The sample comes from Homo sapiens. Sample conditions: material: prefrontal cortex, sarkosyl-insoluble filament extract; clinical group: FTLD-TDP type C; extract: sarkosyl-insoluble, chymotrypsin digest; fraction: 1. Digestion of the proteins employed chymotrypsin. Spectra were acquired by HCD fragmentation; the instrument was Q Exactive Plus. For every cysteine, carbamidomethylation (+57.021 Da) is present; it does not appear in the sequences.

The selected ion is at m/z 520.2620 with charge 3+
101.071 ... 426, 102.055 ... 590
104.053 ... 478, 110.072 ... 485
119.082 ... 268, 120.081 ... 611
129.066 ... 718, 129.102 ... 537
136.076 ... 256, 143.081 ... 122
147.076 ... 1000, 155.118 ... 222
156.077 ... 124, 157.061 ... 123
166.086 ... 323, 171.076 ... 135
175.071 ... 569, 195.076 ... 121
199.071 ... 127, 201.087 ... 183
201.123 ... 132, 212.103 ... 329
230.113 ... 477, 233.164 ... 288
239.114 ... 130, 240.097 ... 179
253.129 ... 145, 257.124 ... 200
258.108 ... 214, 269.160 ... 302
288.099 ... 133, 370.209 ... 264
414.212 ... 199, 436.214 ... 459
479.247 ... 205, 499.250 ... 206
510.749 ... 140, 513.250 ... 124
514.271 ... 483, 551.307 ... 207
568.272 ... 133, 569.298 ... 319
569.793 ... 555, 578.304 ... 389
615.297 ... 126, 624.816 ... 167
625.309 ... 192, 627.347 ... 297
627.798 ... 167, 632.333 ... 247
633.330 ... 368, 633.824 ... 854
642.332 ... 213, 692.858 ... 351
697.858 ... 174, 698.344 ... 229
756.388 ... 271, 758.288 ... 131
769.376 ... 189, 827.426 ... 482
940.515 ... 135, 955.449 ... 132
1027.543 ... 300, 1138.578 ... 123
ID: SSTQQSLAEKETHL, high
PTMs: none
Formula: C64H107N19O26
Calculated mass: 1557.7635 Da
Error: +0.5 ppm
Intensity explained: 58%
Bonds covered: 11 of 13
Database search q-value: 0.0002
Marked peaks:
101.071  immonium Q
102.055  immonium E
110.072  immonium H
147.076  a2
157.061  b2-H2O
175.071  b2
201.087  int(AE)
201.123  int(SL)
212.103  int(TQ-H2O)
230.113  int(TQ)
239.114  int(TH)
257.124  int(QQ)
258.108  b3-H2O
269.160  y2
370.209  y3
414.212  y7^2
499.250  y4
514.271  y9^2
569.298  y10-H2O^2
569.793  y10-NH3^2
578.304  y10^2
627.347  y5
633.330  y11-H2O^2
633.824  y11-NH3^2
642.332  y11^2
692.858  y12^2
756.388  y6
827.426  y7
940.515  y8
1027.543  y9
1138.578  y10-NH3